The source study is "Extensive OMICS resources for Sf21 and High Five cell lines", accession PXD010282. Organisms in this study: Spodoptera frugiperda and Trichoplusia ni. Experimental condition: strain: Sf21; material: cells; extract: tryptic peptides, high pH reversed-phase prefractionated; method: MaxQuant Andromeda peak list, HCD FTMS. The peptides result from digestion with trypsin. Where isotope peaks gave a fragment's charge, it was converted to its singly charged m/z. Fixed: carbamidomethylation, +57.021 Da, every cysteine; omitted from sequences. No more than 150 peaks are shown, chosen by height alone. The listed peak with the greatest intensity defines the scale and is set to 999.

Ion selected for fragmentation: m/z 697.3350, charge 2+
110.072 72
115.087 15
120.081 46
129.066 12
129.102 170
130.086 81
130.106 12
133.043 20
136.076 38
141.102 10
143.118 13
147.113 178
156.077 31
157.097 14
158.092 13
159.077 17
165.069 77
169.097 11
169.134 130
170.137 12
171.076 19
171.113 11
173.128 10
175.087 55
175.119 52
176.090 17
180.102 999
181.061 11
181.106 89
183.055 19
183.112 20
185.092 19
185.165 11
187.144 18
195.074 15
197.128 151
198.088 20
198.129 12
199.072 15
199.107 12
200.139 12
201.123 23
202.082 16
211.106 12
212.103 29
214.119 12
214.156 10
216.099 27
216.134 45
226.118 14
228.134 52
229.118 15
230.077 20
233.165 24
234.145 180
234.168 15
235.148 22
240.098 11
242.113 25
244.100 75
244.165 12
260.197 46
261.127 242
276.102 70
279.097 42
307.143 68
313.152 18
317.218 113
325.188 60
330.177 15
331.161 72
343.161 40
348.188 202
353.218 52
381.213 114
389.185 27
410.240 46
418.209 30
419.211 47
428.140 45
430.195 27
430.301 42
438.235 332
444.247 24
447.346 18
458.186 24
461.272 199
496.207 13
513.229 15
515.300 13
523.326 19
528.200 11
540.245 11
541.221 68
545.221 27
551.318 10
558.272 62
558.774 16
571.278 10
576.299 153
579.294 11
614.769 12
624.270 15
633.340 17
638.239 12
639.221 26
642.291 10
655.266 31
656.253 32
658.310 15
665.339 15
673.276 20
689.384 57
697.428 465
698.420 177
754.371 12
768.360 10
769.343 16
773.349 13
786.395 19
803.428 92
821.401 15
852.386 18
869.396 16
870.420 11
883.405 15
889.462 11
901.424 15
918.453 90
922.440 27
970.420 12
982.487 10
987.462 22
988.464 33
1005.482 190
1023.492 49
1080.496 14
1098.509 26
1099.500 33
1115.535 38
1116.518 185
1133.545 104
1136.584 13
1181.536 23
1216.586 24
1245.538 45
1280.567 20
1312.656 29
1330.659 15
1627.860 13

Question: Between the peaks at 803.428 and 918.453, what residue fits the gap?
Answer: Measured gap 115.025 versus residue mass 115.027: a match to aspartate (D).

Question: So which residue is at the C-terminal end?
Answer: Lysine (K).

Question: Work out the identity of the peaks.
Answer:
m/z 147.113: y1
m/z 234.145: y2
m/z 348.188: y3
m/z 461.272: y4
m/z 576.299: y5
m/z 689.384: y6
m/z 803.428: y7
m/z 918.453: y8
m/z 1005.482: y9
m/z 1133.545: y10
m/z 261.127: b2
m/z 389.185: b3
m/z 129.102: y1-18
m/z 130.086: y1-17
m/z 216.134: y2-18
m/z 330.177: y3-18
m/z 331.161: y3-17
m/z 444.247: y4-17
m/z 786.395: y7-17
m/z 901.424: y8-17
m/z 988.464: y9-17
m/z 1115.535: y10-18
m/z 1116.518: y10-17
m/z 558.272: y10-18(2+)
m/z 1216.586: y11-64
m/z 197.128: b2-64
m/z 325.188: b3-64
m/z 754.371: b7-64
m/z 869.396: b8-64
m/z 982.487: b9-64
m/z 665.339: precursor-64(2+)
m/z 343.161: int(DNL)
m/z 430.195: int(SDNL)
m/z 458.186: int(DNLD)
m/z 130.106: y1-18 M+1
m/z 198.129: b2-64 M+1
m/z 235.148: y2 M+1
m/z 558.774: y10-18(2+) M+1

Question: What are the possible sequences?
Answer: LM[+15.9949]QSDNLDLNSK
Confidence: 0.99

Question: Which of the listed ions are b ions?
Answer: b2 and b3.